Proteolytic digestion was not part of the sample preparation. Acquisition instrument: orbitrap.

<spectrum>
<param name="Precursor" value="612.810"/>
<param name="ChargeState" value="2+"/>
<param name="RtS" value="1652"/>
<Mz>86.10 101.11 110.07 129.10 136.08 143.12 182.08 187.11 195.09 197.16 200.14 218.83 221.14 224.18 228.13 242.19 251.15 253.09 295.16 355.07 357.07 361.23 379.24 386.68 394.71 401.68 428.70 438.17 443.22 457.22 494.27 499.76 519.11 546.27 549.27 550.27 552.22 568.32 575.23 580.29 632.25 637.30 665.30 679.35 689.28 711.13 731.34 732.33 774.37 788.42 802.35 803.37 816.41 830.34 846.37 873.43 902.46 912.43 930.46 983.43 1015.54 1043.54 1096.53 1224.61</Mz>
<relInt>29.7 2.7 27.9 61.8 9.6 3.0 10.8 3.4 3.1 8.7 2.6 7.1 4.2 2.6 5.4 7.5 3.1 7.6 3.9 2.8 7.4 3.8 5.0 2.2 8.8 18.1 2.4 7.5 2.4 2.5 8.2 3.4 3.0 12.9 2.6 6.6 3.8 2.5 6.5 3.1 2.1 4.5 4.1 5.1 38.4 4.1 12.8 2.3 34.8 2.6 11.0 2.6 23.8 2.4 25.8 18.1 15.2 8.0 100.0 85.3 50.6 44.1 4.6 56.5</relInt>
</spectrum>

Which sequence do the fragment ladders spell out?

Converting the precursor at m/z 612.810 (2+) to neutral mass gives 1223.605 Da.

Reading the y ions from the C-terminus, with water plus a proton (19.018) as the start:
y1 182.08: +163.06 = Y
y2 295.16: +113.08 = L/I
y 546.27: +251.11 = a gap that could be H + N
y 731.34: +185.07 = a gap that could be A + N, or G + Q
y 846.37: +115.03 = D
y 983.43: +137.06 = H
y 1096.53: +113.10 = L/I
Intact peptide (MH+) less the final y ion: 128.08 = K

b ladder, read from the N-terminal end, beginning with a proton (1.007):
b2 242.19: +241.18 = a gap that could be K + L/I
b3 379.24: +137.05 = H
b4 494.27: +115.03 = D
b6 679.35: +185.08 = a gap that could be A + N, or G + Q
b7 816.41: +137.06 = H
b8 873.43: +57.02 = G
b9 930.46: +57.03 = G
b10 1043.54: +113.08 = L/I
Subtract the last b ion from the whole peptide (MH+, less water): 163.06 = Y

Partial sequence: KLHD<185.08>HGGLY. I and L are not distinguished.

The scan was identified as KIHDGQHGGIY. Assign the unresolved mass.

185.08 Da is GQ, whose residues add up to 185.080.
Whole peptide: calculated 1223.605 Da, measured 1223.605.

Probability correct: 99%
Peak assignments: 86.10 = imm L/I | 101.11 = a(1) | 110.07 = imm H | 136.08 = imm Y | 182.08 = y(1) | 195.09 = int(HG) | 224.18 = b(2)-H2O | 228.13 = int(GGI) | 242.19 = b(2) | 251.15 = int(IH) | 253.09 = int(HD) | 295.16 = y(2) | 361.23 = b(3)-H2O | 379.24 = b(3) | 428.70 = b(8)-NH3++ | 438.17 = int(HDGQ) | 457.22 = b(9)-NH3++ | 494.27 = b(4) | 546.27 = y(5) | 679.35 = b(6) | 731.34 = y(7) | 788.42 = a(7) | 816.41 = b(7) | 846.37 = y(8) | 873.43 = b(8) | 902.46 = a(9) | 912.43 = b(9)-H2O | 930.46 = b(9) | 983.43 = y(9) | 1015.54 = a(10) | 1043.54 = b(10) | 1096.53 = y(10) | 1224.61 = p